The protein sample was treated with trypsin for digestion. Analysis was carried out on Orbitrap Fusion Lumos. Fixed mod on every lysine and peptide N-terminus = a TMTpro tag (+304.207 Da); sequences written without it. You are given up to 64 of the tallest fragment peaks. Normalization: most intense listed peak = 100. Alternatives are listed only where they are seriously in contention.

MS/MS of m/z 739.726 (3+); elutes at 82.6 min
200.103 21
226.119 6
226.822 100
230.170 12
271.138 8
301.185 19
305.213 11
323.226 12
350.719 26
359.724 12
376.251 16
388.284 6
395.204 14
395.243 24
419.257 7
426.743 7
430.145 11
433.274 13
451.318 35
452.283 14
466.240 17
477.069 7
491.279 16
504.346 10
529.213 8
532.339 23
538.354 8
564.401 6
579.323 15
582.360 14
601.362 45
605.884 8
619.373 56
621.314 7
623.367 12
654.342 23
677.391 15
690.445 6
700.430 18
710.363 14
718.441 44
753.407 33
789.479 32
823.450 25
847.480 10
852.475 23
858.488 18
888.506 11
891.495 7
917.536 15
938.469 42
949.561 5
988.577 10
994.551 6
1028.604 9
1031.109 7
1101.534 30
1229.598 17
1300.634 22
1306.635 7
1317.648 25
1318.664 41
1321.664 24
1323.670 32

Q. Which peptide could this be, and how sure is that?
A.
1. AGVSVAQAQYDLMLAGYR, 99%

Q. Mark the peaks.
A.
* 395.204 = y3
* 466.240 = y4
* 579.323 = y5
* 710.363 = y6
* 823.450 = y7
* 938.469 = y8
* 1101.534 = y9
* 1229.598 = y10
* 1300.634 = y11
* 376.251 = b1
* 433.274 = b2
* 532.339 = b3
* 619.373 = b4
* 718.441 = b5
* 789.479 = b6
* 917.536 = b7
* 988.577 = b8
* 601.362 = b4-18
* 700.430 = b5-18
* 504.346 = a3
* 690.445 = a5
* 271.138 = int(AQA)
* 305.213 = tag ion

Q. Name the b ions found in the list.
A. b1, b2, b3, b4, b5, b6, b7 and b8.

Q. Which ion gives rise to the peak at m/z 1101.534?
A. That peak, m/z 1101.534, is y9: the last 9 residues (YDLMLAGYR), charge 1+.

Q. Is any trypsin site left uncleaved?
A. No.

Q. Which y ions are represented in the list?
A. y3, y4, y5, y6, y7, y8, y9, y10 and y11.